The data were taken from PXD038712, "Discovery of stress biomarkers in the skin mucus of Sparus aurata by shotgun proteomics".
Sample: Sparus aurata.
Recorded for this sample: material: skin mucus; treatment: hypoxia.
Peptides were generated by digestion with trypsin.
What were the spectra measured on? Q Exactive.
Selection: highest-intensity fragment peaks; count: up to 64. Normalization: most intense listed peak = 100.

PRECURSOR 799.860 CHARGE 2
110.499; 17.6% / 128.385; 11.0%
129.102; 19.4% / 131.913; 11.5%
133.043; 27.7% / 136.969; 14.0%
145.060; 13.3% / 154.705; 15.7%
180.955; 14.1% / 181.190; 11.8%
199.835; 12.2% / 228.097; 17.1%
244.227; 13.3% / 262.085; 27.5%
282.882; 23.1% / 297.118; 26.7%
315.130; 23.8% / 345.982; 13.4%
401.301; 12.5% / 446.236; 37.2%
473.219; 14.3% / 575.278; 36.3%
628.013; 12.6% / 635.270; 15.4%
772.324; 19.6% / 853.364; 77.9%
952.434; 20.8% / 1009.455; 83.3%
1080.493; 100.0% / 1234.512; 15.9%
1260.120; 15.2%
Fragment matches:
y4	446.236
y5	575.278
y7	853.364
y8	952.434
y9	1009.455
y10	1080.493
b2	145.060
y1-18	129.102
b3-18	228.097
TC(+57.02) internal	262.085
EAN-18 internal	297.118
EAN internal	315.130
C(cam) immonium	133.043
Sequence: GSTC(+57.02)IAGVYDEANNK
Confidence in the match: firm
Other candidates: none in contention
Elemental formula: C65H103N19O26S
Theoretical neutral mass: 1597.7042 Da
Bond coverage: 7 of 14
Protein match: Desmoplakin b (LOC115591463, A0A671W225)
Residues: 3930-3944
Residues the ladder does not order: G1-S2, T3-I5, Y9-D10, A12-K15